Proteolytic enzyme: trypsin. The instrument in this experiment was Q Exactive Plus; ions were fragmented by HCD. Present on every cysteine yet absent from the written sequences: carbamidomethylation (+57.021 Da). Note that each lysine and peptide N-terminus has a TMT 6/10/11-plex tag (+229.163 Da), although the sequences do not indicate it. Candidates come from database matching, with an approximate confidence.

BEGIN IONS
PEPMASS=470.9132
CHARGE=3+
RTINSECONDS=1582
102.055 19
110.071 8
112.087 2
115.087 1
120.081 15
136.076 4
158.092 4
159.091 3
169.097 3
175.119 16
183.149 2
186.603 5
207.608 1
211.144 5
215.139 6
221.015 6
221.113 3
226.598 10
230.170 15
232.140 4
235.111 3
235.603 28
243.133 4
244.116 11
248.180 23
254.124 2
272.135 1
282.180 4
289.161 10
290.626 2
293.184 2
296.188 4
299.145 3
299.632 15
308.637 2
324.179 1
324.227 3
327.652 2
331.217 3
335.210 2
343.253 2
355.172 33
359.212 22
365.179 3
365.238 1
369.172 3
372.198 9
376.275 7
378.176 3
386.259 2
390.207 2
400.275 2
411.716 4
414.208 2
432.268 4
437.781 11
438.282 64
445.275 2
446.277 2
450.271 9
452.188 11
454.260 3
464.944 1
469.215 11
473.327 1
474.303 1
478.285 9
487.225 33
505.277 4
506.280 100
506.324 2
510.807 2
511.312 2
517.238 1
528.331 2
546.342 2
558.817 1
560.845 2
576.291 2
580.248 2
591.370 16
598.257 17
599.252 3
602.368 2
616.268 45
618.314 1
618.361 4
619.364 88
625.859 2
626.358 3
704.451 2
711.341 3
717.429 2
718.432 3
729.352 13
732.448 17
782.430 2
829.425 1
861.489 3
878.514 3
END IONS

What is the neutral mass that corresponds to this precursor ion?
Taking the proton mass 1.00728 off the m/z and then multiplying by 3 gives 1409.718 Da.

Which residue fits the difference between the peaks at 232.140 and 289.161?
It works out to 57.021, which fits glycine (G) (residue mass 57.021).

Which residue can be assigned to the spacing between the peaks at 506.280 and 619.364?
The separation is 113.084, consistent with leucine or isoleucine (L/I) at residue mass 113.084.

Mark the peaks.
y1+ = 175.12 | y2+ = 232.14 | y3+ = 289.16 | b1+ = 359.21 | b2+ = 506.28 | b3+ = 619.36 | b4+ = 732.45 | b5+ = 861.49 | y1-NH3+ = 158.09 | y3-NH3+ = 272.14 | y4-CH4SO+ = 372.20 | a1+ = 331.22 | a2+ = 478.29 | a3+ = 591.37 | a4+ = 704.45 | imm(E) = 102.06 | imm(R-NH3) = 112.09 | imm(F) = 120.08 | intact tag = 230.17

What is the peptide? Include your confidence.
EFILENM[Oxidation]GGR [very high, 99%]

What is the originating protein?
Ketol-acid reductoisomerase (NADP(+)) (ilvC, A0A6P1ZGI2), residues 288 to 297.

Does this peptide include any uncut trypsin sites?
The peptide contains none.